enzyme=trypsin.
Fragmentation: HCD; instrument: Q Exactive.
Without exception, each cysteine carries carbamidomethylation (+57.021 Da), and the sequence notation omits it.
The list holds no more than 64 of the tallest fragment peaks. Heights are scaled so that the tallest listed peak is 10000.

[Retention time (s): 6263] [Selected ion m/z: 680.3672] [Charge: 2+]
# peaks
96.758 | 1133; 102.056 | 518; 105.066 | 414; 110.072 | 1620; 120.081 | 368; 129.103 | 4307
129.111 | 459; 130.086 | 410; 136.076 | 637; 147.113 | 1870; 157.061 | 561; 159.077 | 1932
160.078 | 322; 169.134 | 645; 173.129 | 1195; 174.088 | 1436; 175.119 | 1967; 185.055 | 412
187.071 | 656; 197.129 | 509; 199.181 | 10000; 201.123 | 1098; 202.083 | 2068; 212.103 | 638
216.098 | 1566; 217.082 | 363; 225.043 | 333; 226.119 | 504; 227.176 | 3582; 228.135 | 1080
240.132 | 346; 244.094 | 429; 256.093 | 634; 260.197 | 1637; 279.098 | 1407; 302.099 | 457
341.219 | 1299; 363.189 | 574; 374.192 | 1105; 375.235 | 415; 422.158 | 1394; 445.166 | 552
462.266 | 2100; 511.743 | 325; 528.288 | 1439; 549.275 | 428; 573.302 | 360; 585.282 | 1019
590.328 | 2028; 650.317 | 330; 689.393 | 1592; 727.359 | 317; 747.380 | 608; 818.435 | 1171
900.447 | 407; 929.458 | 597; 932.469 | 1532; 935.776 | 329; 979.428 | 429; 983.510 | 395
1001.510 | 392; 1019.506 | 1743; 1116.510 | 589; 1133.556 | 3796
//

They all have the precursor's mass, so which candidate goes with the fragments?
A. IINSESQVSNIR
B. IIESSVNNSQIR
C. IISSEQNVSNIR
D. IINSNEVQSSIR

D (IINSNEVQSSIR). Ion types: b and y; matched: 6 for A, 3 for B, 3 for C and 11 for D.

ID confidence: 99%
Peak labels: y1 +R = 175.119 | y3 +SI = 375.235 | y4 +S = 462.266 | y5 +Q = 590.328 | y6 +V = 689.393 | y7 +E = 818.435 | y8 +N = 932.469 | y9 +S = 1019.506 | y10 +N = 1133.556 | b2 +II = 227.176 | b3 +N = 341.219 | y5-17 = 573.302 | y9-18 = 1001.510 | a2 = 199.181 | internal SI-28 = 173.129 | internal NS-28 = 174.088 | internal SI = 201.123 | internal NS = 202.083 | internal QS = 216.098 | internal IN = 228.135 | internal NE = 244.094 | internal NSNE = 445.166 | Imm-E = 102.056